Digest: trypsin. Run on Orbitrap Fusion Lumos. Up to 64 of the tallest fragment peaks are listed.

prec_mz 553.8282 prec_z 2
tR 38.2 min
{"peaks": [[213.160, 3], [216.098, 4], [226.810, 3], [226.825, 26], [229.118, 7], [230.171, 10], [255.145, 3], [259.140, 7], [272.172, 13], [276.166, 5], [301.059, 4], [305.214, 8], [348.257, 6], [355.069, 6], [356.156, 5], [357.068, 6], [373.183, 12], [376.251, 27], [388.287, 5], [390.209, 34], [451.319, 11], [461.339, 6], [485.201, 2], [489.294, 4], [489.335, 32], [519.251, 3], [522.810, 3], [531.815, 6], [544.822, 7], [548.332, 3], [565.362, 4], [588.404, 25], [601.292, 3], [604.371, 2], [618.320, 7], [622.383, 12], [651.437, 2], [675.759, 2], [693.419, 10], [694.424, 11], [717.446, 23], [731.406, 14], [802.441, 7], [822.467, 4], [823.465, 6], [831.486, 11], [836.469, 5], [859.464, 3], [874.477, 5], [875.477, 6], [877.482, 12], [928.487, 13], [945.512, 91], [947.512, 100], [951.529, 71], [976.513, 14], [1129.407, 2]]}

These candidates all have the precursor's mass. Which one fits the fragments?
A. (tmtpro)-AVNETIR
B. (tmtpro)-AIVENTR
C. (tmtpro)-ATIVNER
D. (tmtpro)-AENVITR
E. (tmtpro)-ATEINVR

(tmtpro)-AIVENTR, choice B. Counting the matched b and y ions gives 2 for A, 10 for B, 3 for C, 4 for D and 2 for E.

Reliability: 0.99
Peaks accounted for:
| m/z | ion |
|---|---|
| 259.140 | y2-17 |
| 276.166 | y2 |
| 305.214 | cleaved tag |
| 348.257 | a1 |
| 373.183 | y3-17 |
| 376.251 | b1 |
| 390.209 | y3 |
| 461.339 | a2 |
| 489.335 | b2 |
| 519.251 | y4 |
| 544.822 | prec-18^2 |
| 588.404 | b3 |
| 601.292 | y5-17 |
| 618.320 | y5 |
| 717.446 | b4 |
| 731.406 | y6 |
| 831.486 | b5 |